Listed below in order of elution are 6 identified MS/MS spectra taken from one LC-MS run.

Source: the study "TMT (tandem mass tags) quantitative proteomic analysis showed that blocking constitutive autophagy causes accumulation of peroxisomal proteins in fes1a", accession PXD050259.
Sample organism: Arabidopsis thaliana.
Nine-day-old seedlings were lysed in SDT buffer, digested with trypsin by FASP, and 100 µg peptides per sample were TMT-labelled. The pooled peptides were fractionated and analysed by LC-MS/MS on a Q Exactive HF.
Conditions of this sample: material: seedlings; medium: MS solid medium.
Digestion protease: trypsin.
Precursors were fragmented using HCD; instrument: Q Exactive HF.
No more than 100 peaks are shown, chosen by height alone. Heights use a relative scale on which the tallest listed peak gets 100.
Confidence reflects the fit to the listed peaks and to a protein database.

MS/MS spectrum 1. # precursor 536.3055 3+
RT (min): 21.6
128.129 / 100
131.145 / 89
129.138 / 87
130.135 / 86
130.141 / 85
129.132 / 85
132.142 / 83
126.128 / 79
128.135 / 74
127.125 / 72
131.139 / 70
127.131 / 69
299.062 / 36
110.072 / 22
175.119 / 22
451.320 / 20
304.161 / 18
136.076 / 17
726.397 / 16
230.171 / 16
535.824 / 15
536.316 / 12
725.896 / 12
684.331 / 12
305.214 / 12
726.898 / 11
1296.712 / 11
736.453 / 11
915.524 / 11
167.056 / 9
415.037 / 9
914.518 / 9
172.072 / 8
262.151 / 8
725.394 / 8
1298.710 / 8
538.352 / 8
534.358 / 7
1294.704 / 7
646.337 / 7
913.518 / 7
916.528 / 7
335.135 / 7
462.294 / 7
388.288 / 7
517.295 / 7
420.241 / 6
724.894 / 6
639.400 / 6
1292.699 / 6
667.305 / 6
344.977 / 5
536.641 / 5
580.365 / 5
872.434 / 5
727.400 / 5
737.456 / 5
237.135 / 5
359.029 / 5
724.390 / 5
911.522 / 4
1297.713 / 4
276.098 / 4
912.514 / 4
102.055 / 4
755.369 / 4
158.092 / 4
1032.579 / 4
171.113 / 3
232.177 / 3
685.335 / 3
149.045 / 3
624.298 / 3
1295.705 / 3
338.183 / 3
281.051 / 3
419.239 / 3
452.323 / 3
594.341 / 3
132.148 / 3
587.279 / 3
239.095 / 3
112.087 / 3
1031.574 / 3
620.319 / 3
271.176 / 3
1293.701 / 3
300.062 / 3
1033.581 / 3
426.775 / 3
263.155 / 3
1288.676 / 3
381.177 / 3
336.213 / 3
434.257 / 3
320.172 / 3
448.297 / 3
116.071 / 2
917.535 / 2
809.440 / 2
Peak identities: y1 +R (175.119), y2 +E (304.161), y5 +PGE (587.279), y6 +P (684.331), y7 +A (755.369), y8(2+) +K[TMTpro] (594.341), b1 +[TMTpro]-D (420.241), b2(2+) +K[TMTpro] (426.775), b3(2+) +A (462.294), y1-NH3 (158.092), y6-NH3 (667.305), imm(E) (102.055), imm(R-NH3) (112.087), whole tag (305.214), tag reporter (126.128), tag reporter (127.125), tag reporter (127.131), tag reporter (128.129), tag reporter (128.135), tag reporter (129.132), tag reporter (129.138), tag reporter (130.135), tag reporter (130.141), tag reporter (131.139), tag reporter (131.145), tag reporter (132.142), tag reporter (132.148), y6 iso1 (685.335)
Interpretation: [TMTpro]-DK[TMTpro]APPGEER
P(correct): 0.99
Formula: C57[13C]14H117N15[15N]4O22 | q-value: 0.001

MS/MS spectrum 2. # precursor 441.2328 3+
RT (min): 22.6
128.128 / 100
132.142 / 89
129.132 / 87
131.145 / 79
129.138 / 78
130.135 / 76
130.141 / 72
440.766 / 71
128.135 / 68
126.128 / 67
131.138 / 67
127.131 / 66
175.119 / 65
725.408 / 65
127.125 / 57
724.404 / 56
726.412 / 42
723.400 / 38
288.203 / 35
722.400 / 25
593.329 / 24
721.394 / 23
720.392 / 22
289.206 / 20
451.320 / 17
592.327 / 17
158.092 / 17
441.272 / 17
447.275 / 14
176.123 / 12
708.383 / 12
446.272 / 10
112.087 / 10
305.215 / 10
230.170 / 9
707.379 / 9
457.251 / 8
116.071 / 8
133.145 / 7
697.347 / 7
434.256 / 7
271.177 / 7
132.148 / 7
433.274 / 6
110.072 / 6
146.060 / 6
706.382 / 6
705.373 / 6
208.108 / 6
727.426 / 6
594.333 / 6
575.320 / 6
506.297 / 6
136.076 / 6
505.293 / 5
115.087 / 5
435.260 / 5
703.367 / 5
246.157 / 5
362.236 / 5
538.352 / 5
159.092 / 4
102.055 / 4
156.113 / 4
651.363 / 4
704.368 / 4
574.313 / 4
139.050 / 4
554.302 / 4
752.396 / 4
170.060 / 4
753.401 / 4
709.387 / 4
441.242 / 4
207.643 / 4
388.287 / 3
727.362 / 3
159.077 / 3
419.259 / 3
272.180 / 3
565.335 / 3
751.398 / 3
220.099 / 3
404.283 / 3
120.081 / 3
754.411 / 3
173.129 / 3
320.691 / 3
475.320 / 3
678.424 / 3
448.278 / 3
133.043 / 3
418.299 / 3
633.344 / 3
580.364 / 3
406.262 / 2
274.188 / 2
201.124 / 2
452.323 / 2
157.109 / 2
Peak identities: y1 +R (175.119), y4 +PQG (457.251), y5 +P (554.302), b1 +[TMTpro]-G (362.236), b2 +G (419.259), b4 +YD (697.347), y1-H2O (157.109), y1-NH3 (158.092), imm(R-NH3) (112.087), imm(Y) (136.076), whole tag (305.215), tag reporter (126.128), tag reporter (127.125), tag reporter (127.131), tag reporter (128.128), tag reporter (128.135), tag reporter (129.132), tag reporter (129.138), tag reporter (130.135), tag reporter (130.141), tag reporter (131.138), tag reporter (131.145), tag reporter (132.142), tag reporter (132.148), tag reporter (133.145), y1 iso1 (176.123)
Interpretation: [TMTpro]-GGYDAPPQGR
P(correct): 0.98
Formula: C51[13C]7H89N15[15N]2O18 | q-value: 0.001

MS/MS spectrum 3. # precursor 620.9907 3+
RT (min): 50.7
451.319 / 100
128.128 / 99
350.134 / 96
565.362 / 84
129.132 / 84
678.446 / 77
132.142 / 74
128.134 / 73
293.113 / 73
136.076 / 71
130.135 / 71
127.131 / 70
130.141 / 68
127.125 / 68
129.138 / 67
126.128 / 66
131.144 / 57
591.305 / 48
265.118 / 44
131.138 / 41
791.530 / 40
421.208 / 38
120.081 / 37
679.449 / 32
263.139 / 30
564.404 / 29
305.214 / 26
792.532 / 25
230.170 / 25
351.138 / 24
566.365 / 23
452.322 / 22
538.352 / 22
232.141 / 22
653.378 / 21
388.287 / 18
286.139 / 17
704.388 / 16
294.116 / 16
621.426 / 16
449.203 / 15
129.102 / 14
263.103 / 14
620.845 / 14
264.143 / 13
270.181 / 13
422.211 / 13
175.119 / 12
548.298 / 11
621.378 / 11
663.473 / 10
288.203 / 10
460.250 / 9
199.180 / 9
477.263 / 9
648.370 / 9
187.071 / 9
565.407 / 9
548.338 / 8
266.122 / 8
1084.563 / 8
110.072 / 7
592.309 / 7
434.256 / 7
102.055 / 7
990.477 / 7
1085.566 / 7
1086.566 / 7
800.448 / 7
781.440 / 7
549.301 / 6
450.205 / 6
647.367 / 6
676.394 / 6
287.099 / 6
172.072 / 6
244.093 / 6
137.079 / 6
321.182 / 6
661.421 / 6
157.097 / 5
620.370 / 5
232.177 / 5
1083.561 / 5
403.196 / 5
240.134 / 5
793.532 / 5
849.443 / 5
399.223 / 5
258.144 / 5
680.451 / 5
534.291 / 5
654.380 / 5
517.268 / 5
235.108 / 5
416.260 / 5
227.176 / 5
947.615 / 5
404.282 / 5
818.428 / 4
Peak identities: y1 +K[TMTpro] (451.319), y2 +S (538.352), y3 +D (653.378), y4 +F (800.448), b2 +[TMTpro]-GD (477.263), b3 +N (591.305), b4 +I (704.388), b5 +N (818.428), b7 +GD (990.477), a4 (676.394), internal-GDA (244.093), internal-NGD (287.099), internal-FDS (350.134), imm(F) (120.081), whole tag (305.214), tag reporter (126.128), tag reporter (127.125), tag reporter (127.131), tag reporter (128.128), tag reporter (128.134), tag reporter (129.132), tag reporter (129.138), tag reporter (130.135), tag reporter (130.141), tag reporter (131.138), tag reporter (131.144), tag reporter (132.142), internal-FDS iso1 (351.138), y1 iso1 (452.322), b3 iso1 (592.309), y3 iso1 (654.380)
Interpretation: [TMTpro]-GDNINGDAFDSK[TMTpro]
P(correct): 0.99
Formula: C67[13C]14H127N17[15N]4O28 | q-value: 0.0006

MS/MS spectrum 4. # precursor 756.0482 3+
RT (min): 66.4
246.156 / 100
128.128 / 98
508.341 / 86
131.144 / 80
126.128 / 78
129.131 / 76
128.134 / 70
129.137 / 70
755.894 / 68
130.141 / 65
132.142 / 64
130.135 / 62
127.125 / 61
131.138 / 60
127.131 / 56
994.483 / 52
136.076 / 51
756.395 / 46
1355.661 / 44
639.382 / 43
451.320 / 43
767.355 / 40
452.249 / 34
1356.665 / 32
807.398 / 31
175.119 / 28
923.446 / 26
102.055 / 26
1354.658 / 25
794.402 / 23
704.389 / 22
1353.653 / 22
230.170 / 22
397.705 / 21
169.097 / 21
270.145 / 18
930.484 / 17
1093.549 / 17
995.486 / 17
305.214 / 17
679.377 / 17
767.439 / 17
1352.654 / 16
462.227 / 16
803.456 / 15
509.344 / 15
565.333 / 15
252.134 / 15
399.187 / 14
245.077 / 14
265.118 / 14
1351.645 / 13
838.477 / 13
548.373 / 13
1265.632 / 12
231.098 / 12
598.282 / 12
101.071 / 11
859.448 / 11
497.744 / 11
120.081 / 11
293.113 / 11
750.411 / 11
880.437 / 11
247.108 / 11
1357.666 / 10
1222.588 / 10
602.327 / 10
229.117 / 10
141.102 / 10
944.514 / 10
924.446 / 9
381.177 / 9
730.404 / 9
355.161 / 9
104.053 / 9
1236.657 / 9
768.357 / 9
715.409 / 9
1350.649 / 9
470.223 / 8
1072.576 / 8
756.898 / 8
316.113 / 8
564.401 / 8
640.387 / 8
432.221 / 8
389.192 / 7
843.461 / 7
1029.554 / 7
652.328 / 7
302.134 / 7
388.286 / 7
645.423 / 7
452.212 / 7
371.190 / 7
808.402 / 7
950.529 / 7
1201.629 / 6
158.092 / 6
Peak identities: y1 +R (175.119), y2 +A (246.156), y5 +EQV (602.327), y6 +I (715.409), y7 +Q (843.461), y8 +T (944.514), y9 +Q (1072.576), y10 +E (1201.629), b3 +[TMTpro]-TMD (652.328), b4 +D (767.355), b5 +L (880.437), b6 +N (994.483), y1-NH3 (158.092), internal-QIE (371.190), imm(Q) (101.071), imm(E) (102.055), imm(M) (104.053), whole tag (305.214), tag reporter (126.128), tag reporter (127.125), tag reporter (127.131), tag reporter (128.128), tag reporter (128.134), tag reporter (129.131), tag reporter (129.137), tag reporter (130.135), tag reporter (130.141), tag reporter (131.138), tag reporter (131.144), tag reporter (132.142), b4 iso1 (768.357), b6 iso1 (995.486)
Interpretation: [TMTpro]-TMDDLNAEQTQIEQVAR
P(correct): 0.99
Formula: C87[13C]7H157N25[15N]2O35S | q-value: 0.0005

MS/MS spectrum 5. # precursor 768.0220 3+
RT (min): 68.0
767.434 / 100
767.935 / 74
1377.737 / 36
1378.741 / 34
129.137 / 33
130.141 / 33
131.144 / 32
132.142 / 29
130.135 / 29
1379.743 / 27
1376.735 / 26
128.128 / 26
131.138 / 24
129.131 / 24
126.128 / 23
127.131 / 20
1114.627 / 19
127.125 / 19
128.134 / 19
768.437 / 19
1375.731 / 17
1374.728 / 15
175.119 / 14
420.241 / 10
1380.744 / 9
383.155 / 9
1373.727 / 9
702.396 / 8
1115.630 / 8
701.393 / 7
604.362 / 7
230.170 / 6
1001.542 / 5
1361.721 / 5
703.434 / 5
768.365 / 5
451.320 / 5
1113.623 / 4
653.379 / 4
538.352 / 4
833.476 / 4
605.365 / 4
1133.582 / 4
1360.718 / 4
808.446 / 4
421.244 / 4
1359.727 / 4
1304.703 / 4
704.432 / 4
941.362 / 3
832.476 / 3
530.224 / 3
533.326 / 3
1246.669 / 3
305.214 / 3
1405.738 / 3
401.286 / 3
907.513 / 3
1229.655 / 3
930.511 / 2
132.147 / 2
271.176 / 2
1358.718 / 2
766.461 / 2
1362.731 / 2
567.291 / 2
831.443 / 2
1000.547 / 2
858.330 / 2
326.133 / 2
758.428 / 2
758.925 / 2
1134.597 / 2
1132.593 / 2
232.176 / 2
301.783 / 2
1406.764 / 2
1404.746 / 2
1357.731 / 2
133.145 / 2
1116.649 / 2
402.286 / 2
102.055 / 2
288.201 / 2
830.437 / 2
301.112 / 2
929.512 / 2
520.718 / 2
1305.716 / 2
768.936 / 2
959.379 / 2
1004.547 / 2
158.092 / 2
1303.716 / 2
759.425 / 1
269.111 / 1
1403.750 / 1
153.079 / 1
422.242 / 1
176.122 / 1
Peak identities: y1 +K[TMTpro] (451.320), y2 +S (538.352), y3 +D (653.379), b7 (858.330), b8 +T (959.379), y10-CH4SO (1380.744), b8-H2O (941.362), b9-H2O(2+) (520.718), imm(E) (102.055), whole tag (305.214), tag reporter (126.128), tag reporter (127.125), tag reporter (127.131), tag reporter (128.128), tag reporter (128.134), tag reporter (129.131), tag reporter (129.137), tag reporter (130.135), tag reporter (130.141), tag reporter (131.138), tag reporter (131.144), tag reporter (132.142), tag reporter (132.147), tag reporter (133.145)
Interpretation: [Acetyl]-M[Oxidation]EHSSDLTVEAMM[Oxidation]LDSK[TMTpro]
P(correct): 0.85
Close rivals: something else - 0.15
Formula: C88[13C]7H157N21[15N]2O36S3 | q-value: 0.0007
Further peaks fit a co-eluting peptide: [TMTpro]-DLAVEGNEIIR/2 at m/z 766.93, with y1 (175.119), y2 (288.201), y3 (401.286), b2 (533.326), b3 (604.362), y6 (701.393), b4 (703.434), y7 (830.437), b5 (832.476), y9 (1000.547), y10 (1113.623)

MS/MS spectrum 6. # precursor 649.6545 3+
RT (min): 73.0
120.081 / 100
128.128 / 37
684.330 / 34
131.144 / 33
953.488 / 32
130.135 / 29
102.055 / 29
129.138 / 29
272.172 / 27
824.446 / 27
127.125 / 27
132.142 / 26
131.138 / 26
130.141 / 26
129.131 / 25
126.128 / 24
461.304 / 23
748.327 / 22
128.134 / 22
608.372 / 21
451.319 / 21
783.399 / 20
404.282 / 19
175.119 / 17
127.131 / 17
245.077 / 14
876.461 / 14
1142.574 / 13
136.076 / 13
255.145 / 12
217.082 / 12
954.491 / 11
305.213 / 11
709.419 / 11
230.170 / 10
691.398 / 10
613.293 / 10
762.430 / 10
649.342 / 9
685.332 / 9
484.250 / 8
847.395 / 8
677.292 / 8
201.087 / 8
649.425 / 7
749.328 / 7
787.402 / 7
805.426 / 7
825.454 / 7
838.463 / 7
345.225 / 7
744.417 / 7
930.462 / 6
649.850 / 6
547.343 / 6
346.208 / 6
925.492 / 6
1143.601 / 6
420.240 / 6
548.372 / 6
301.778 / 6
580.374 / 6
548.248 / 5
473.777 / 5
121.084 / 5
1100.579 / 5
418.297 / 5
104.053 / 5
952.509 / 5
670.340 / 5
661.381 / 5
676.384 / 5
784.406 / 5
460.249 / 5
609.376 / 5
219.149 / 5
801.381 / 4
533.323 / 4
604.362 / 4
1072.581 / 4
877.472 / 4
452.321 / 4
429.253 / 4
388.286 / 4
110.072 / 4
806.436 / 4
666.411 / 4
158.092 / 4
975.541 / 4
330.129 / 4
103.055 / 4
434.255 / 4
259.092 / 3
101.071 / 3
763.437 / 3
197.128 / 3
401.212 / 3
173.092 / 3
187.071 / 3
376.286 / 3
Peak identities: y1 +R (175.119), y2 +P (272.172), y3 +E (401.212), y4 +M[Oxidation] (548.248), y5 +E (677.292), y6 +A (748.327), y7 +V (847.395), b1 +[TMTpro]-V (404.282), b2 +G (461.304), b3 +F (608.372), b4 +T (709.419), b5 +D (824.446), b6 +E (953.488), y1-NH3 (158.092), y2-NH3 (255.145), y4-CH4SO (484.250), y5-CH4SO (613.293), y6-CH4SO (684.330), y7-CH4SO (783.399), y8-CH4SO (930.462), a1 (376.286), a3 (580.374), a6 (925.492), internal-AE-CO (173.092), internal-AE (201.087), internal-TD (217.082), internal-DE (245.077), imm(E) (102.055), imm(M) (104.053), imm(F) (120.081), whole tag (305.213), tag reporter (126.128), tag reporter (127.125), tag reporter (127.131), tag reporter (128.128), tag reporter (128.134), tag reporter (129.131), tag reporter (129.138), tag reporter (130.135), tag reporter (130.141), tag reporter (131.138), tag reporter (131.144), tag reporter (132.142), imm(F) iso1 (121.084), b3 iso1 (609.376), y6-CH4SO iso1 (685.332), y6 iso1 (749.328), y7-CH4SO iso1 (784.406), b5 iso1 (825.454), b6 iso1 (954.491)
Interpretation: [TMTpro]-VGFTDEFVAEM[Oxidation]EPR
P(correct): 0.99
Formula: C80[13C]7H132N18[15N]2O28S | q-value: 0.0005